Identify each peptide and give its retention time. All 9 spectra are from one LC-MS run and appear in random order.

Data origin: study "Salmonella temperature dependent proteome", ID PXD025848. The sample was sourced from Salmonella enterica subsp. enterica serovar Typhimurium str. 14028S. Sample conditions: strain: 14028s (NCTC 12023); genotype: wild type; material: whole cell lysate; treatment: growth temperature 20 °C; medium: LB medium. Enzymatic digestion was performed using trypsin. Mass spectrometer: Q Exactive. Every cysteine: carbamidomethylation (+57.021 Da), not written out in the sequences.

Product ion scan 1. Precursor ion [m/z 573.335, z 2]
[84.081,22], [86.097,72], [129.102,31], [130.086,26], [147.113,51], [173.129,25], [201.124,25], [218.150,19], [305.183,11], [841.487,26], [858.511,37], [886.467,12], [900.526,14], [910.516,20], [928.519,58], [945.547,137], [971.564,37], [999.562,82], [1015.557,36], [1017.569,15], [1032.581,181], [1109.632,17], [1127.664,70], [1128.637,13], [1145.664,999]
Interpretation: LSSGLRINSAK (very strong, 99%)
Ions assigned: {"84.081": "imm(K-NH3)", "86.097": "imm(L/I)", "129.102": "y1-H2O", "130.086": "y1-NH3", "147.113": "y1", "173.129": "a2", "201.124": "b2", "218.150": "y2", "305.183": "y3", "841.487": "b8", "858.511": "y8", "900.526": "a9", "910.516": "b9-H2O", "928.519": "b9", "945.547": "y9", "971.564": "a10", "999.562": "b10", "1015.557": "y10-NH3", "1032.581": "y10", "1145.664": "p"}
tR = 39.8 min

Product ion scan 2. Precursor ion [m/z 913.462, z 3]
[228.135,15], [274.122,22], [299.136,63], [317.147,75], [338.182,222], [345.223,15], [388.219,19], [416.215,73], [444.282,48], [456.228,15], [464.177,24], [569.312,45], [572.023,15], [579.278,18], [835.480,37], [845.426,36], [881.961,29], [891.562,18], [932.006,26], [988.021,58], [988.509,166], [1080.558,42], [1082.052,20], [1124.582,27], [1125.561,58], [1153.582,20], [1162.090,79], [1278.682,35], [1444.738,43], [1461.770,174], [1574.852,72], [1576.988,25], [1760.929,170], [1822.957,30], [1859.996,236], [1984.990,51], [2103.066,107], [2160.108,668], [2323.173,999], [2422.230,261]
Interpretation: STQVYGQDVWLPAETLDLIRDYR (very strong, 99%)
Ions assigned: {"228.135": "int QV", "299.136": "b3-H2O", "317.147": "b3", "338.182": "y2", "388.219": "a4", "416.215": "b4", "464.177": "int YGQD", "579.278": "b5", "835.480": "y6", "988.021": "y16++", "1080.558": "y18++", "1153.582": "y19-NH3++", "1162.090": "y19++", "1444.738": "y12-NH3", "1461.770": "y12", "1574.852": "y13", "1760.929": "y14", "1859.996": "y15", "2160.108": "y18", "2323.173": "y19", "2422.230": "y20"}
tR = 126.6 min

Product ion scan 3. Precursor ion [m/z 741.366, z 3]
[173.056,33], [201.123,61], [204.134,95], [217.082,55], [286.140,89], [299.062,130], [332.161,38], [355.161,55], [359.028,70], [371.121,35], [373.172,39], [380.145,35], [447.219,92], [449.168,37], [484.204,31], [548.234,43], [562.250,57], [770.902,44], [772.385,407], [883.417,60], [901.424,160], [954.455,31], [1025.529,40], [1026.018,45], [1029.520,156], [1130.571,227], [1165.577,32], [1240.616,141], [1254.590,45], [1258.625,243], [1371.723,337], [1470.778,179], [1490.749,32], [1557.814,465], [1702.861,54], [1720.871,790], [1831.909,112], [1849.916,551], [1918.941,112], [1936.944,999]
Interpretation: GDLSEYSVIQTKEPLDNEGK (very strong, 99%)
Ions assigned: {"173.056": "b2", "201.123": "int LS", "204.134": "y2", "217.082": "int SE", "286.140": "b3", "355.161": "b4-H2O", "373.172": "b4", "380.145": "int SEY", "447.219": "y4", "484.204": "b5-H2O", "562.250": "y5", "770.902": "y14-NH3++", "772.385": "y7", "883.417": "y8-H2O", "901.424": "y8", "1025.529": "y18++", "1029.520": "y9", "1130.571": "y10", "1240.616": "y11-H2O", "1258.625": "y11", "1371.723": "y12", "1470.778": "y13", "1557.814": "y14", "1702.861": "y15-H2O", "1720.871": "y15", "1831.909": "y16-H2O", "1849.916": "y16", "1918.941": "y17-H2O", "1936.944": "y17"}
tR = 85.4 min

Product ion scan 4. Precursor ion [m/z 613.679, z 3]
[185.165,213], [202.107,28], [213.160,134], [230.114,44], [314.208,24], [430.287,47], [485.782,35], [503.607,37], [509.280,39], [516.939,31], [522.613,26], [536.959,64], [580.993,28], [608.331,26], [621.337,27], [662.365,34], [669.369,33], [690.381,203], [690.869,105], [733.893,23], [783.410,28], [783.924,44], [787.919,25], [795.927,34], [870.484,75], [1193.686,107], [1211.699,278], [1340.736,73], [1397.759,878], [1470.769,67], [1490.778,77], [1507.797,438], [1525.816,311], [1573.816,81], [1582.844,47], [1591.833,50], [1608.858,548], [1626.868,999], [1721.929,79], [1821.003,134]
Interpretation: VLTQGEGAIPARTDRVR (very strong, 99%)
Ions assigned: {"185.165": "a2", "213.160": "b2", "230.114": "int TQ", "314.208": "b3", "430.287": "y3", "485.782": "y8++", "509.280": "y14+++", "662.365": "y12-NH3++", "690.381": "y13-H2O++", "690.869": "y13-NH3++", "870.484": "y16++", "1211.699": "y11", "1340.736": "y12", "1397.759": "y13", "1507.797": "y14-H2O", "1525.816": "y14", "1608.858": "y15-H2O", "1626.868": "y15", "1721.929": "y16-H2O"}
tR = 46.7 min

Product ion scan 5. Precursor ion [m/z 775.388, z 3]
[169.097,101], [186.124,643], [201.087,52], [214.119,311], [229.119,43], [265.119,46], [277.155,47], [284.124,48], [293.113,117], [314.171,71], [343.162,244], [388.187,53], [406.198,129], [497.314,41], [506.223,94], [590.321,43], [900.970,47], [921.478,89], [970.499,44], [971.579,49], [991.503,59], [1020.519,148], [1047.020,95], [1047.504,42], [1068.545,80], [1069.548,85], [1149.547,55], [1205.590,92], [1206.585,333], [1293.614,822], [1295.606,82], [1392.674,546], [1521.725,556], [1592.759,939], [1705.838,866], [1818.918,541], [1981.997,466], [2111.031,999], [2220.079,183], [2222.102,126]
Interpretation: NVEYLLAEVSGESCELRLDK (very strong, 99%)
Ions assigned: {"186.124": "a2", "201.087": "int AE", "214.119": "b2", "229.119": "int VE", "265.119": "int EY-CO", "277.155": "int YL", "293.113": "int EY", "314.171": "int LAE", "343.162": "b3", "388.187": "int EYL-H2O", "406.198": "int EYL", "506.223": "b4", "900.970": "y16-H2O++", "991.503": "y17++", "1020.519": "y8", "1047.020": "y18-H2O++", "1047.504": "y18-NH3++", "1149.547": "y9", "1206.585": "y10", "1293.614": "y11", "1392.674": "y12", "1521.725": "y13", "1592.759": "y14", "1705.838": "y15", "1818.918": "y16", "1981.997": "y17", "2111.031": "y18"}
tR = 112.6 min

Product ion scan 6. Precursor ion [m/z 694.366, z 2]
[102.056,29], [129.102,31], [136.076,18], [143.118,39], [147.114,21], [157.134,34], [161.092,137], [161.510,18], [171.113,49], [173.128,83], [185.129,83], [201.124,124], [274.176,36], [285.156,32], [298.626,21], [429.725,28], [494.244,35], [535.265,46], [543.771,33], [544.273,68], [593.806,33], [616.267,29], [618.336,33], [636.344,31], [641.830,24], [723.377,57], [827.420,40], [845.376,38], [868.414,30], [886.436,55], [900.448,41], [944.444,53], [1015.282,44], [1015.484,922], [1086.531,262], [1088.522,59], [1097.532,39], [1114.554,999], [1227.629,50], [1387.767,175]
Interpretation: AVNITHSYEVIAA (very strong, 99%)
Ions assigned: {"102.056": "imm(E)", "136.076": "imm(Y)", "143.118": "a2", "157.134": "int IA-CO", "161.092": "y2", "171.113": "b2", "185.129": "int IA", "274.176": "y3", "285.156": "b3", "618.336": "b6-H2O", "636.344": "b6", "723.377": "b7", "886.436": "b8", "1015.484": "b9", "1097.532": "b10-NH3", "1114.554": "b10", "1227.629": "b11"}
tR = 85.9 min

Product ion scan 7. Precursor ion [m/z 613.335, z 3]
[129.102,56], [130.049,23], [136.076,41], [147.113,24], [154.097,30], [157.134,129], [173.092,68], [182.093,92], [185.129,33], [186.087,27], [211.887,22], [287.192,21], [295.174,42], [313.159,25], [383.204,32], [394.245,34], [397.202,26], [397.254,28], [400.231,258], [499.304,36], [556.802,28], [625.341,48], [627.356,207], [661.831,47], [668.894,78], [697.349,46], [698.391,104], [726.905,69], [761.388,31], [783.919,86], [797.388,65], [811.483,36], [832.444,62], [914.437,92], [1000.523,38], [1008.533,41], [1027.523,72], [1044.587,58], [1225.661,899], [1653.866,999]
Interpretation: ALSDDQRAGILAQVPAGR (very strong, 99%)
Ions assigned: {"157.134": "a2", "185.129": "b2", "383.204": "y4-NH3", "400.231": "y4", "499.304": "y5", "627.356": "y6", "661.831": "b13-NH3++", "668.894": "y13++", "698.391": "y7", "783.919": "y15++", "811.483": "y8", "832.444": "b17++", "914.437": "b9", "1027.523": "b10", "1653.866": "y16"}
tR = 80.1 min

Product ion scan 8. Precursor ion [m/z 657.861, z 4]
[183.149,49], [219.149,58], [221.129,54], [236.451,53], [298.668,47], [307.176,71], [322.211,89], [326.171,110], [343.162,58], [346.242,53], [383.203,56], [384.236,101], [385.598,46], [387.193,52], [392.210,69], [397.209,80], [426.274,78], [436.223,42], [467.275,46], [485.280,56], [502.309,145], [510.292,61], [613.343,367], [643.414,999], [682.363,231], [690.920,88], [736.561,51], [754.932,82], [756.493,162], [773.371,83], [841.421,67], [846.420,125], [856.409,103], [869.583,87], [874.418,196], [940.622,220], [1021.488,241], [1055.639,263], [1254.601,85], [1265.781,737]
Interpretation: RINTQCTFVENPLDALIPSLKAK (very strong, 99%)
Ions assigned: {"307.176": "b5++", "322.211": "y6++", "326.171": "int PLD", "343.162": "int VEN", "346.242": "y3", "384.236": "b3", "387.193": "b6++", "397.209": "int PLDA", "426.274": "int PSLK", "467.275": "b4-H2O", "485.280": "b4", "510.292": "int PLDAL", "613.343": "b5", "643.414": "y6", "754.932": "y14++", "756.493": "y7", "773.371": "b6", "846.420": "a7", "856.409": "b7-H2O", "869.583": "y8", "874.418": "b7", "940.622": "y9", "1021.488": "b8", "1055.639": "y10", "1265.781": "y12"}
tR = 109.7 min

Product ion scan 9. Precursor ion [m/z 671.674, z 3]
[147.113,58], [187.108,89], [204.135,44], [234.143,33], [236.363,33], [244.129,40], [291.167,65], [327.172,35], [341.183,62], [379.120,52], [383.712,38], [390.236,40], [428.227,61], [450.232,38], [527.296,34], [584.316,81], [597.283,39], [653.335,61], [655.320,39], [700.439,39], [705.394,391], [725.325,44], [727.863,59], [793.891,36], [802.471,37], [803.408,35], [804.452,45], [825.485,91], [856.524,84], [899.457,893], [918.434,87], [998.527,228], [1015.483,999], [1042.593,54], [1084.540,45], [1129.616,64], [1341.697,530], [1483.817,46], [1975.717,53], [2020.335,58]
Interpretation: RGIEGASLDVPDEFVHSGK (very strong, 99%)
Ions assigned: {"147.113": "y1", "187.108": "y2-NH3", "204.135": "y2", "291.167": "y3", "327.172": "b7-H2O++", "383.712": "b8-H2O++", "428.227": "y4", "450.232": "b9++", "527.296": "y5", "584.316": "b6", "653.335": "b7-H2O", "725.325": "int PDEFVH", "803.408": "y7", "899.457": "b9", "918.434": "y8", "998.527": "b10", "1015.483": "y9"}
tR = 84.5 min